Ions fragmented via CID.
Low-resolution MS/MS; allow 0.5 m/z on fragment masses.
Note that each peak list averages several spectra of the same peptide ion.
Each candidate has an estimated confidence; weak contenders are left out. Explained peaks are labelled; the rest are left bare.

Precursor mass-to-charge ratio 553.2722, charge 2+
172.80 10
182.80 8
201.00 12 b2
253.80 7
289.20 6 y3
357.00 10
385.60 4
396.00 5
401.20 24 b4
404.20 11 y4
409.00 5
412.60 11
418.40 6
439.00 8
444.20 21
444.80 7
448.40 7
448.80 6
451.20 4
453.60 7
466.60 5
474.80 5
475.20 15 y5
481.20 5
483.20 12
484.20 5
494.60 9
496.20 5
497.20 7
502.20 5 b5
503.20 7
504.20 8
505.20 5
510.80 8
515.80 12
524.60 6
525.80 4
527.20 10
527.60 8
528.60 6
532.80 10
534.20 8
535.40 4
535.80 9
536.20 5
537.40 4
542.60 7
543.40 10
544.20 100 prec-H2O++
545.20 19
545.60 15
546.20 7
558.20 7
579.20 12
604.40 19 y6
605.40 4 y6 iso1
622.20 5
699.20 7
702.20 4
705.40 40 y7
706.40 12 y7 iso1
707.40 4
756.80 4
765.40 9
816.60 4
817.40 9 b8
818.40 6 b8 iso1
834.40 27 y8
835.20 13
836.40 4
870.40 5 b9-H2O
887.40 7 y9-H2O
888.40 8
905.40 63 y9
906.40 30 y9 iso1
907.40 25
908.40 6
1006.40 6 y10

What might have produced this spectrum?
1. VTAETEADAAK: very high